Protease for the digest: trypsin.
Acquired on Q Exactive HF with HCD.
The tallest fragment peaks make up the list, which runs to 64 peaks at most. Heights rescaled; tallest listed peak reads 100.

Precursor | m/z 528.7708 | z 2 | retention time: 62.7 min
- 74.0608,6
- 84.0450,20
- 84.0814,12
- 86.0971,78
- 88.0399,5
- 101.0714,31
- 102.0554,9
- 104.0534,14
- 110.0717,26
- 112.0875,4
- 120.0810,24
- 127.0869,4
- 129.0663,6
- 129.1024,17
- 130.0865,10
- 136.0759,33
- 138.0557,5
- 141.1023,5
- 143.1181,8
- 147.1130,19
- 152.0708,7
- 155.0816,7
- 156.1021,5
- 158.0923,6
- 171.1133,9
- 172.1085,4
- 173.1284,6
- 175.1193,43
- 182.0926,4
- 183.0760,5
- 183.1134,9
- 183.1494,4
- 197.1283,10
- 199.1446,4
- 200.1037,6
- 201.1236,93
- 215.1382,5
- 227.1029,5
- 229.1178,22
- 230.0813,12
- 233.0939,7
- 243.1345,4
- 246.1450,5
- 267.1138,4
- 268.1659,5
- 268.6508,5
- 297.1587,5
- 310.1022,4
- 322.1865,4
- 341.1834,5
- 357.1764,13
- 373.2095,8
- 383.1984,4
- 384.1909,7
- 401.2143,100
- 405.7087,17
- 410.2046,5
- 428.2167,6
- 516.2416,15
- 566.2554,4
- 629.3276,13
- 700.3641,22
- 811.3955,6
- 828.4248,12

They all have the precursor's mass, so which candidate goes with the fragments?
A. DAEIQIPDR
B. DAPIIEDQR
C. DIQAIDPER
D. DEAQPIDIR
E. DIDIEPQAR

C
b and y ions matched to peaks: 1 for A, 1 for B, 9 for C, 1 for D and 4 for E.

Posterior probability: 0.99
Marked peaks: imm E-H2O at 84.0450; imm L/I at 86.0971; a1 at 88.0399; imm Q at 101.0714; imm E at 102.0554; imm R-NH3 at 112.0875; y1-NH3 at 158.0923; internal QA-CO at 172.1085; y1 at 175.1193; internal QA at 200.1037; a2 at 201.1236; internal PE at 227.1029; b2 at 229.1178; b3 at 357.1764; y3-NH3 at 384.1909; y3 at 401.2143; y7-H2O++ at 405.7087; b4-H2O at 410.2046; b4 at 428.2167; y4 at 516.2416; y5 at 629.3276; y6 at 700.3641; y7-NH3 at 811.3955; y7 at 828.4248